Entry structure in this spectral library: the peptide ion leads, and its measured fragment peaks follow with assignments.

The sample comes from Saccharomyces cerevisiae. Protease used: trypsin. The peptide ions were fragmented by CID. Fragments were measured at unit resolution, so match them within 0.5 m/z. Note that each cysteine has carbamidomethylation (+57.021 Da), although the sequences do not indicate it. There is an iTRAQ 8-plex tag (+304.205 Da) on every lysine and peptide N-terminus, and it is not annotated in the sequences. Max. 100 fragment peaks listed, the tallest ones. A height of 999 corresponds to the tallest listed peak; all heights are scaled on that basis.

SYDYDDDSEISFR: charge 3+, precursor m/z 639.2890
[217.9, 32]
[250.0, 97]
[278.1, 77]
[278.9, 29]
[295.6, 24]
[320.3, 78]
[321.2, 999]
[322.2, 194]
[332.1, 42]
[345.9, 30]
[370.9, 55]
[386.2, 25]
[392.0, 50]
[394.0, 35]
[397.2, 144]
[409.1, 378] (y3)
[410.0, 31] (y3 isotope)
[415.0, 31]
[427.3, 23]
[428.8, 65]
[444.2, 62]
[445.5, 25]
[447.1, 63]
[448.2, 30]
[451.2, 197]
[452.1, 89]
[453.1, 39]
[474.7, 55]
[475.8, 37]
[479.0, 34]
[496.3, 85]
[504.5, 24]
[512.5, 34]
[522.1, 339] (y4)
[532.1, 110] (b6^2)
[537.1, 26]
[542.2, 90] (y9^2)
[546.4, 43]
[548.2, 36]
[549.4, 38]
[554.9, 68]
[564.3, 127]
[565.2, 70]
[566.0, 62]
[570.4, 29]
[589.6, 112] (b7^2)
[610.3, 32]
[614.4, 31]
[618.3, 36]
[619.2, 63]
[622.6, 40]
[624.2, 105] (b8-H2O^2 or y10^2)
[625.1, 25]
[627.0, 74]
[633.2, 61]
[633.8, 32]
[651.1, 53]
[667.4, 57]
[670.3, 221] (b3)
[676.0, 313]
[688.9, 445] (b9-H2O^2)
[697.8, 222] (b9^2)
[700.3, 60]
[704.5, 25]
[720.0, 55]
[732.4, 197]
[733.2, 81]
[735.1, 35]
[736.3, 25]
[738.2, 148] (y6)
[740.4, 38]
[743.7, 74]
[745.2, 81] (b10-H2O^2)
[754.3, 603] (b10^2)
[755.5, 57]
[771.4, 42]
[772.1, 30]
[788.6, 109] (b11-H2O^2)
[789.3, 25]
[793.6, 52]
[797.8, 373] (b11^2)
[798.6, 95]
[833.2, 71] (b4)
[834.1, 42] (b4 isotope)
[850.8, 24]
[853.3, 127] (y7)
[862.3, 86] (b12-H2O^2)
[862.9, 27]
[863.9, 26]
[871.4, 35]
[880.3, 25]
[890.3, 29]
[924.3, 52]
[936.1, 51]
[948.3, 41] (b5)
[968.4, 30] (y8)
[1024.4, 27]
[1064.5, 27]
[1083.6, 39]
[1394.4, 68] (b9)
How sure: near certain, 99%

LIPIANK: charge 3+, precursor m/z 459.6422
[183.1, 11]
[186.0, 31]
[194.6, 24]
[274.8, 13]
[282.2, 33]
[283.1, 347] (y2^2)
[283.9, 21]
[305.2, 14]
[310.1, 124]
[314.0, 17]
[314.7, 482] (b3^2)
[315.8, 13]
[317.9, 12]
[318.6, 549] (y3^2)
[319.3, 73]
[343.1, 10]
[357.2, 73]
[371.2, 528] (b4^2)
[388.2, 143]
[389.2, 19]
[396.2, 33]
[397.1, 51]
[405.3, 24]
[406.0, 32]
[406.8, 999] (b5^2)
[414.3, 15]
[415.3, 93]
[418.2, 14]
[423.8, 265] (y5^2)
[426.3, 10]
[450.0, 16]
[451.2, 120] (y1)
[452.2, 18] (y1 isotope)
[453.7, 191] (p-H2O^3)
[464.2, 92] (b6^2)
[472.9, 53]
[530.1, 14]
[531.3, 369] (b2)
[532.4, 47] (b2 isotope)
[548.2, 74] (y2-NH3)
[549.2, 11] (y2-NH3 isotope)
[564.4, 52]
[565.4, 516] (y2)
[618.4, 14]
[619.5, 119]
[636.3, 176] (y3)
[637.6, 24]
[740.3, 22]
[741.6, 406]
[749.2, 12]
[812.5, 163] (b5)
[813.6, 27] (b5 isotope)
How sure: near certain, 99%